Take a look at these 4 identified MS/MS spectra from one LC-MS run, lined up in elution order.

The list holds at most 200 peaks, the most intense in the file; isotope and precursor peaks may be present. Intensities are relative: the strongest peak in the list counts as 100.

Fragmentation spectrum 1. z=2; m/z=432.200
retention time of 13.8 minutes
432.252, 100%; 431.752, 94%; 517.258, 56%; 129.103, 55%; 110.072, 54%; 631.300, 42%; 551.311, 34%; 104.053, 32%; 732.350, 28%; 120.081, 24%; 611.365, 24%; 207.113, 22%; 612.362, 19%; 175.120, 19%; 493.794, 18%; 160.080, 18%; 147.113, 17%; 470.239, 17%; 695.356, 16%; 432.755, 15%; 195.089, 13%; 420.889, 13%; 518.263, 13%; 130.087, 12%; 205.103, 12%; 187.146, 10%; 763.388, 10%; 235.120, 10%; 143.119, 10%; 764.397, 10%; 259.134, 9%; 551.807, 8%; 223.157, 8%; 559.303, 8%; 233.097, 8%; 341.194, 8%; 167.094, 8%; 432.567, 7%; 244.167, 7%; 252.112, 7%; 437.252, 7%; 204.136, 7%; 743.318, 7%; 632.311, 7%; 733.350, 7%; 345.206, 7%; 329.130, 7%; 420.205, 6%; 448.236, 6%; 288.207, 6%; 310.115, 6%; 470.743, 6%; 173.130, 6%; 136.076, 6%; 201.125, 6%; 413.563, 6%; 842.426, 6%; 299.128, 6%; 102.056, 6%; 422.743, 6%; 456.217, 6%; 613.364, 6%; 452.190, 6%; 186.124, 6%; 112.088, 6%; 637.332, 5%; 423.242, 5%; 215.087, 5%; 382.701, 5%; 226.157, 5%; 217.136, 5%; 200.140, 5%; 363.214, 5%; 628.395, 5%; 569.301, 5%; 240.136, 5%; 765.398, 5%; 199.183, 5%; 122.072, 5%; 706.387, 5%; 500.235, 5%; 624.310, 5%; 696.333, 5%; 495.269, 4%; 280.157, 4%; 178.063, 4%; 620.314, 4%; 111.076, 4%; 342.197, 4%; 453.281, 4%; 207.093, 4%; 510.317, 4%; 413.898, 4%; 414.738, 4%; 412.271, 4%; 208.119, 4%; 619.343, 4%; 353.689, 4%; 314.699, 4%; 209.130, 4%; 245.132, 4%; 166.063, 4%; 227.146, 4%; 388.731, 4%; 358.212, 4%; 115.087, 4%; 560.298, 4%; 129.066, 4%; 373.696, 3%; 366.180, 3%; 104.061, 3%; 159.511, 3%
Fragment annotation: [(104.05, "imm. M"), (112.09, "imm. R-NH3"), (175.12, "y1"), (205.10, "a2"), (215.09, "b2-H2O"), (233.10, "b2"), (259.13, "y4^2"), (329.13, "b3-H2O"), (420.21, "y3"), (500.24, "y4-NH3"), (517.26, "y4"), (518.26, "y4+i"), (631.30, "y5"), (732.35, "y6"), (733.35, "y6+i")]
Suggested sequence: MTNPMNR
ID confidence: near certain
Modifications: none | Share of listed intensity explained: 20% | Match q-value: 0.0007 | Source protein: B12-binding domain-containing protein (C3Y92_20315, A0A4P6HVR3)

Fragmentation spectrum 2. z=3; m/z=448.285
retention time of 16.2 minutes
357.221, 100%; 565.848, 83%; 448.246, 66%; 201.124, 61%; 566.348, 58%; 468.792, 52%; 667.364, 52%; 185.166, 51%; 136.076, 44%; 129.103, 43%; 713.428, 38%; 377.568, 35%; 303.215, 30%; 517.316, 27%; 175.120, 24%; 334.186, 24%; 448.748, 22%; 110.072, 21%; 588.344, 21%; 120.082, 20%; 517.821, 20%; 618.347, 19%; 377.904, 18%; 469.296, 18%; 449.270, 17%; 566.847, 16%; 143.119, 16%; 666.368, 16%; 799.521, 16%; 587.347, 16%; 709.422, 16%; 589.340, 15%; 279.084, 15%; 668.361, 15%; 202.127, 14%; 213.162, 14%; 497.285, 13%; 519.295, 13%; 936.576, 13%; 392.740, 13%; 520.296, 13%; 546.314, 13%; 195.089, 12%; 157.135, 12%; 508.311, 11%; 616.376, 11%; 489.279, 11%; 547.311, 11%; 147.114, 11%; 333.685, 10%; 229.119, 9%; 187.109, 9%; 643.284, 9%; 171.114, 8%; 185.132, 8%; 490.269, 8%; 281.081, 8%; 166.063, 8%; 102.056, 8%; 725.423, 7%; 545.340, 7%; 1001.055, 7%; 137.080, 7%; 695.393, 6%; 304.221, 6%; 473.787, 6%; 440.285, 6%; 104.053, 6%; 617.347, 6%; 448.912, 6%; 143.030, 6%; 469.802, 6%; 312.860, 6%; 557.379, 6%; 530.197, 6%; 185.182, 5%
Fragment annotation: [(110.07, "imm. H"), (175.12, "y1"), (185.17, "a2"), (213.16, "b2"), (377.57, "y11^3"), (377.90, "y11^3+i"), (468.79, "y9^2"), (469.30, "y9^2+i"), (517.32, "y10^2"), (517.82, "y10^2+i"), (557.38, "y5"), (565.85, "y11^2"), (566.35, "y11^2+i"), (566.85, "y11^2+2i"), (799.52, "y8"), (936.58, "y9")]
Suggested sequence: LVPPHGGKGLVIR
ID confidence: near certain
Modifications: none | Share of listed intensity explained: 32% | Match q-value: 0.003 | Source protein: sulfate adenylyltransferase (sat, A0A4P6HMC6)

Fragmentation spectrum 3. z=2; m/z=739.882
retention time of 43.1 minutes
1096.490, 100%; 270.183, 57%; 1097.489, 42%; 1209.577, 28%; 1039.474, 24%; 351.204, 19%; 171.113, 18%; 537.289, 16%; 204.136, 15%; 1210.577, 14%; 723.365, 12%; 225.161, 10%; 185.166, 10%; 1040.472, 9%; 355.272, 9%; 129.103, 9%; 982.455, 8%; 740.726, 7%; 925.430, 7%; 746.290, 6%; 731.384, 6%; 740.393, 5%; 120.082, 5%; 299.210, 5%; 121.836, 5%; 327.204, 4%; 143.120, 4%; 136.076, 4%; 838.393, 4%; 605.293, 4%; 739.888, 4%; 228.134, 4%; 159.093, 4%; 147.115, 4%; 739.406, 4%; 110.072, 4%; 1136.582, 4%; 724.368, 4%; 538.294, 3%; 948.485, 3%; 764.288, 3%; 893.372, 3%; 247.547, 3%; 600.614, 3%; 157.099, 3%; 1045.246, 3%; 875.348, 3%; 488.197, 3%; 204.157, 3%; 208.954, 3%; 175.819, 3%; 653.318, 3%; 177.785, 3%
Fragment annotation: [(120.08, "imm. F"), (129.10, "y1-H2O"), (143.12, "a2"), (147.12, "y1"), (157.10, "int. GV"), (159.09, "imm. W"), (171.11, "b2"), (204.14, "y2"), (228.13, "int. IGG"), (270.18, "b3"), (327.20, "int. GVIG"), (351.20, "y3"), (488.20, "int. DWW"), (537.29, "y4"), (538.29, "y4+i"), (605.29, "y11^2"), (723.37, "y5"), (724.37, "y5+i"), (838.39, "y6"), (925.43, "y7"), (982.46, "y8"), (1039.47, "y9"), (1040.47, "y9+i"), (1096.49, "y10"), (1097.49, "y10+i"), (1209.58, "y11"), (1210.58, "y11+i")]
Suggested sequence: LGVIGGGSDWWFGK
ID confidence: near certain
Modifications: none | Share of listed intensity explained: 78% | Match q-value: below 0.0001 | Source protein: Glycosyl transferase (C3Y92_01145, A0A4P6HG49)

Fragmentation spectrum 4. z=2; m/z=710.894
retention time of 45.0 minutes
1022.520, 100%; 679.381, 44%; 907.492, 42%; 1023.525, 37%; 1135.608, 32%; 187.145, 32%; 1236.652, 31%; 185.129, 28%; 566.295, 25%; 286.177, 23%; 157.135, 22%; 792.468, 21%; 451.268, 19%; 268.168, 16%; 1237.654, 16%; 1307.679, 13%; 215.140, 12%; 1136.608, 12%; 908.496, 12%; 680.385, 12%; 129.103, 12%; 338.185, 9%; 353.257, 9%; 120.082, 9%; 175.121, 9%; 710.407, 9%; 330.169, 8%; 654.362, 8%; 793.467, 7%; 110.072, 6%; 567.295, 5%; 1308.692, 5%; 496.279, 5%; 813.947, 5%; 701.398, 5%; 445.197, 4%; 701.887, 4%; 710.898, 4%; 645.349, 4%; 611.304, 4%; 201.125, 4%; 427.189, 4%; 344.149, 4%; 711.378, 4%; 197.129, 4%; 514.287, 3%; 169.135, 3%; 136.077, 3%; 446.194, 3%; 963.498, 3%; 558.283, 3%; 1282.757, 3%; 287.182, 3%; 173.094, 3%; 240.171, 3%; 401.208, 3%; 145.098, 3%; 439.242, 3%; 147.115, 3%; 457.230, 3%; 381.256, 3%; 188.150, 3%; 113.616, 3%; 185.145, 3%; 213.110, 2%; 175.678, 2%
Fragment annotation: [(136.08, "imm. Y"), (145.10, "int. AT-CO"), (157.14, "a2"), (173.09, "int. AT"), (175.12, "y1"), (185.13, "b2"), (187.15, "int. TL-CO"), (188.15, "int. TL-CO+i"), (197.13, "int. TL-H2O"), (215.14, "int. TL"), (268.17, "b3-H2O"), (286.18, "b3"), (287.18, "b3+i"), (330.17, "int. TLD"), (338.19, "y2"), (344.15, "int. LDD"), (401.21, "int. ATLD"), (445.20, "int. TLDD"), (451.27, "y3"), (457.23, "int. LDDI"), (496.28, "b5-H2O"), (514.29, "b5"), (566.30, "y4"), (567.30, "y4+i"), (611.30, "b6-H2O"), (645.35, "y11-H2O^2"), (679.38, "y5"), (680.39, "y5+i"), (701.89, "precursor-H2O^2"), (792.47, "y6"), (793.47, "y6+i"), (907.49, "y7"), (908.50, "y7+i"), (1022.52, "y8"), (1023.53, "y8+i"), (1135.61, "y9"), (1136.61, "y9+i"), (1236.65, "y10"), (1237.65, "y10+i"), (1307.68, "y11"), (1308.69, "y11+i")]
Suggested sequence: LATLDDIIDIYR
ID confidence: near certain
Modifications: none | Share of listed intensity explained: 85% | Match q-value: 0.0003 | Source protein: Alcohol dehydrogenase (SAMN02745218_01084, A0A1M4XG87)

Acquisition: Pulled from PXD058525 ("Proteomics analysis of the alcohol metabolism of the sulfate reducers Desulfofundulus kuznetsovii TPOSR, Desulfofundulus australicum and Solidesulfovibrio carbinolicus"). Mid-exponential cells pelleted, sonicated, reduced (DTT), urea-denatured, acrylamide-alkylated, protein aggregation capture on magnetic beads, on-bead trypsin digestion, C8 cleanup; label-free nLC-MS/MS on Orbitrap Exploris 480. Recorded for this sample: material: cells; genotype: wild type; treatment: electron donor: methanol; dose: 20 mM; medium: sulfate basal medium with cobalt and vitamin B12; time: mid-exponential phase. Proteolytic enzyme: trypsin. Instrument: Orbitrap Exploris 480, HCD.